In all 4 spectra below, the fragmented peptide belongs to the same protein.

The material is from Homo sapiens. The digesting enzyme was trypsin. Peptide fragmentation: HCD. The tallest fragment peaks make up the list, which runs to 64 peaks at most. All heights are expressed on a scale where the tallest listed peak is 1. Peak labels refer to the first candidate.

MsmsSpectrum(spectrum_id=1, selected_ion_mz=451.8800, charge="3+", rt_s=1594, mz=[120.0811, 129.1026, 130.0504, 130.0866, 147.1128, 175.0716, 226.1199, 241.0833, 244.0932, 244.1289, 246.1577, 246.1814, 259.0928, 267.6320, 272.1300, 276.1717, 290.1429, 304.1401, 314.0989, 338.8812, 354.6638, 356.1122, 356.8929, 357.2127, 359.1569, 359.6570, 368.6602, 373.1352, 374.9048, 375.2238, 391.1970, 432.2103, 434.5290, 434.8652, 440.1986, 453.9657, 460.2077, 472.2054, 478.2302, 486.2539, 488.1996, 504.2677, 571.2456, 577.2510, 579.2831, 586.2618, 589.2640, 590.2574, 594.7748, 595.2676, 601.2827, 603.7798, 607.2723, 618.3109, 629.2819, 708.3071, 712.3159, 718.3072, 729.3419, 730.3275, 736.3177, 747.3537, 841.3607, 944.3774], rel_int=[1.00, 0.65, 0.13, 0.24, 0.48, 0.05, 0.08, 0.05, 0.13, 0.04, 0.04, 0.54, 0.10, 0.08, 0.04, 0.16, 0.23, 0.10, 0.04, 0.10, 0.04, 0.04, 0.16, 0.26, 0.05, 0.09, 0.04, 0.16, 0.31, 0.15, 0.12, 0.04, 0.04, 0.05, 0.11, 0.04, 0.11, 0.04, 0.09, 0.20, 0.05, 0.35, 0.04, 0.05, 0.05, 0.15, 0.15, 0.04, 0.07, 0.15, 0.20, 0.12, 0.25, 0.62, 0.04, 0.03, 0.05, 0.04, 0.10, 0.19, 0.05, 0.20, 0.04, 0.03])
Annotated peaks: 120.0811 is Imm-F | 129.1026 is y1-H2O+ | 130.0866 is y1-NH3+ | 147.1128 is y1+ | 241.0833 is internal EE-H2O | 244.0932 is internal EN | 244.1289 is internal KD | 246.1814 is y2+ | 259.0928 is internal EE | 276.1717 is b2+ | 304.1401 is b5++ | 357.2127 is y3-H2O+ | 359.6570 is b6-H2O++ | 368.6602 is b6++ | 373.1352 is internal EEN | 375.2238 is y3+ | 391.1970 is b3+ | 460.2077 is internal KDSE | 472.2054 is internal NEEV | 478.2302 is b4+ | 486.2539 is y4-H2O+ | 504.2677 is y4+ | 589.2640 is b5-H2O+ | 594.7748 is y10-H2O++ | 595.2676 is y10-NH3++ | 601.2827 is y5-NH3+ | 603.7798 is y10++ | 607.2723 is b5+ | 618.3109 is y5+ | 718.3072 is b6-H2O+ | 729.3419 is y6-H2O+ | 730.3275 is y6-NH3+ | 736.3177 is b6+ | 747.3537 is y6+
Interpretation: FKDSEENEEVK (secure, 99%)

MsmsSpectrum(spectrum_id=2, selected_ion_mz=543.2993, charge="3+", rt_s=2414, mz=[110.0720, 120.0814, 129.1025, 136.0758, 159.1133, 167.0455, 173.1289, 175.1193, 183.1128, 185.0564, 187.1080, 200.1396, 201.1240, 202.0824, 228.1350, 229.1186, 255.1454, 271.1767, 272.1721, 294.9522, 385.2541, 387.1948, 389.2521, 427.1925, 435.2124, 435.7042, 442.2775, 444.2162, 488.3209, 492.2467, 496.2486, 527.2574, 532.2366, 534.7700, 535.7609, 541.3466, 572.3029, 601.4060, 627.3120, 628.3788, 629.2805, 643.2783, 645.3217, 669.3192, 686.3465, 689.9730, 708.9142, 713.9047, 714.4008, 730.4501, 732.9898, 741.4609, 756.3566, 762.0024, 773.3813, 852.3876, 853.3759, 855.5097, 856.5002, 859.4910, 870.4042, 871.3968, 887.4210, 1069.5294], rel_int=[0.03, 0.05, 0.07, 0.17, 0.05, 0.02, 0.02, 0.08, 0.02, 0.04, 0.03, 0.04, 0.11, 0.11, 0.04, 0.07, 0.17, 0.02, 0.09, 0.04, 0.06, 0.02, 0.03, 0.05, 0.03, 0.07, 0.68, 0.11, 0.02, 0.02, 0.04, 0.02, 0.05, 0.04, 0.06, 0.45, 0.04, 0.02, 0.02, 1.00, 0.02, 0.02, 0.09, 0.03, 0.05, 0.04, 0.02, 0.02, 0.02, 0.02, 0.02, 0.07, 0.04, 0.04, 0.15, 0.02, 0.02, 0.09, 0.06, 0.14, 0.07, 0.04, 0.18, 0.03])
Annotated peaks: 159.1133 is internal SV-CO | 173.1289 is internal LS-CO | 175.1193 is y1+ | 183.1128 is internal LS-H2O | 185.0564 is b2-NH3+ | 187.1080 is internal SV | 200.1396 is internal NL-CO | 201.1240 is internal LS | 202.0824 is b2+ | 228.1350 is internal NL | 229.1186 is internal DI | 255.1454 is y2-NH3+ | 271.1767 is y5++ | 272.1721 is y2+ | 385.2541 is y3+ | 387.1948 is b7++ | 435.2124 is b8-H2O++ | 435.7042 is b8-NH3++ | 442.2775 is y4+ | 444.2162 is b8++ | 492.2467 is b9-NH3++ | 532.2366 is b5+ | 535.7609 is b10-NH3++ | 541.3466 is y5+ | 627.3120 is b6-H2O+ | 628.3788 is y6+ | 645.3217 is b6+ | 713.9047 is y13++ | 714.4008 is y13++ isotope | 741.4609 is y7+ | 756.3566 is b7-NH3+ | 773.3813 is b7+ | 855.5097 is y8+ | 870.4042 is b8-NH3+ | 887.4210 is b8+ | 1069.5294 is b10-H2O+
Interpretation: SNSKDIQNLSVGLPR (secure, 99%)

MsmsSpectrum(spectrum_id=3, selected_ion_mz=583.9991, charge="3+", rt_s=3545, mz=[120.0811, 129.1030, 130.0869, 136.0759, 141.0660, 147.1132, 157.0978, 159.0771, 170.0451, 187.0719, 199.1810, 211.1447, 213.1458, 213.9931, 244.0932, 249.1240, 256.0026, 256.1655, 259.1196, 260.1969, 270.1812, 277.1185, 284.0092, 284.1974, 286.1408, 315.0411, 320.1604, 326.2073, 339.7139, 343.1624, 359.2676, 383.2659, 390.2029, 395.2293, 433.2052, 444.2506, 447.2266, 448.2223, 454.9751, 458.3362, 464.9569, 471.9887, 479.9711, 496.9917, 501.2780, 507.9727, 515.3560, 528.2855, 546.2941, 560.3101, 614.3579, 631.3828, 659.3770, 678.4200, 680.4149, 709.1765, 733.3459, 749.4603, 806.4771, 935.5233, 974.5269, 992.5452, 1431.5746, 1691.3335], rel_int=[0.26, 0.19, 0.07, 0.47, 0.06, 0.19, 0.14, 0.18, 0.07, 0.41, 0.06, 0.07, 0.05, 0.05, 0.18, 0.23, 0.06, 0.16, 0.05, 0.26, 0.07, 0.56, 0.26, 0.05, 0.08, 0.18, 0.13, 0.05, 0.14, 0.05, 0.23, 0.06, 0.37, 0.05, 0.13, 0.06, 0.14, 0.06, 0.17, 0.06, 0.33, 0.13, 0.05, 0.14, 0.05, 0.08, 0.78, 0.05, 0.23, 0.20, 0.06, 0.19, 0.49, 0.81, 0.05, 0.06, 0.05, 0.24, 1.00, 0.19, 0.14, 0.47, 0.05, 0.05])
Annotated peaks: 120.0811 is Imm-F | 129.1030 is y1-H2O+ | 130.0869 is y1-NH3+ | 136.0759 is Imm-Y | 147.1132 is y1+ | 157.0978 is internal GV | 159.0771 is internal GE-CO | 187.0719 is internal GE | 244.0932 is internal GEG | 249.1240 is a2+ | 256.1655 is internal GVV | 260.1969 is y2+ | 270.1812 is internal LGV | 277.1185 is b2+ | 284.1974 is internal ILG | 286.1408 is internal VGE | 320.1604 is internal YGV | 339.7139 is y6++ | 343.1624 is internal VGEG | 359.2676 is y3+ | 383.2659 is internal ILGV | 390.2029 is b3+ | 395.2293 is y8-NH3++ | 458.3362 is y4+ | 515.3560 is y5+ | 560.3101 is b5+ | 631.3828 is a6+ | 659.3770 is b6+ | 678.4200 is y6+ | 749.4603 is y7+ | 806.4771 is y8+ | 935.5233 is y9+ | 974.5269 is y10-H2O+ | 992.5452 is y10+
Interpretation: FEILGVVGEGAYGVVLK (secure, 99%)

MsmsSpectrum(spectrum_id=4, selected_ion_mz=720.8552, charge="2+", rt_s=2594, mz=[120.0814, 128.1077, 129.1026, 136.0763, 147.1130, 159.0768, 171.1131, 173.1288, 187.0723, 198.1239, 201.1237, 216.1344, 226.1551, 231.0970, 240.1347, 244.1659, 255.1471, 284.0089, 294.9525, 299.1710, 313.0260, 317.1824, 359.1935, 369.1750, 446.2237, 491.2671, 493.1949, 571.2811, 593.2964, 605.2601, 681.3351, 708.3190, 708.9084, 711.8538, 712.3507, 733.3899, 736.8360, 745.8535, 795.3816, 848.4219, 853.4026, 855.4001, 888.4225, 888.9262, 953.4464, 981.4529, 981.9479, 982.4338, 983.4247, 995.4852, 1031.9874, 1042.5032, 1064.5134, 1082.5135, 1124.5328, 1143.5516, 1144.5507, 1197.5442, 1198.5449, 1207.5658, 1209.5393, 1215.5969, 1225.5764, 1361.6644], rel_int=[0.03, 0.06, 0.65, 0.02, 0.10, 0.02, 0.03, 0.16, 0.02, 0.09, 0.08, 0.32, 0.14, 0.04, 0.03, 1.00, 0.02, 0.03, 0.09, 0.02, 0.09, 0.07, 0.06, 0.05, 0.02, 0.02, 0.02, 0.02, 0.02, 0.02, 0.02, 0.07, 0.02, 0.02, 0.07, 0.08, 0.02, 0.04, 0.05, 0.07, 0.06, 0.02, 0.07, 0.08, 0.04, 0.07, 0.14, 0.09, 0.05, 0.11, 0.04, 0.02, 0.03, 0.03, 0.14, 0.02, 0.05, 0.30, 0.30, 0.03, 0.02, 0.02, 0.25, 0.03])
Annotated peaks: 120.0814 is Imm-F | 129.1026 is y1-H2O+ | 147.1130 is y1+ | 198.1239 is b2-H2O+ | 216.1344 is b2+ | 226.1551 is y2-H2O+ | 231.0970 is internal TE | 244.1659 is y2+ | 299.1710 is b3-H2O+ | 317.1824 is b3+ | 359.1935 is y3+ | 446.2237 is b4+ | 493.1949 is internal TEFD | 593.2964 is b5+ | 708.3190 is b6+ | 711.8538 is prec-H2O++ | 733.3899 is y6+ | 848.4219 is y7+ | 995.4852 is y8+ | 1064.5134 is b9-H2O+ | 1082.5135 is b9+ | 1124.5328 is y9+ | 1197.5442 is b10+ | 1198.5449 is b10+ isotope | 1207.5658 is y10-H2O+ | 1225.5764 is y10+
Interpretation: SKTEFDFNIDPK (secure, 99%)

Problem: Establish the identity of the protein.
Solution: Cyclin-dependent kinase-like 5 (CDKL5, O76039).

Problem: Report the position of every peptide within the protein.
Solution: FEILGVVGEGAYGVVLK (13-29), FKDSEENEEVK (44-54), SNSKDIQNLSVGLPR (341-355), SKTEFDFNIDPK (413-424).

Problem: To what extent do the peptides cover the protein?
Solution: 55 of 960 amino acid residues (6%).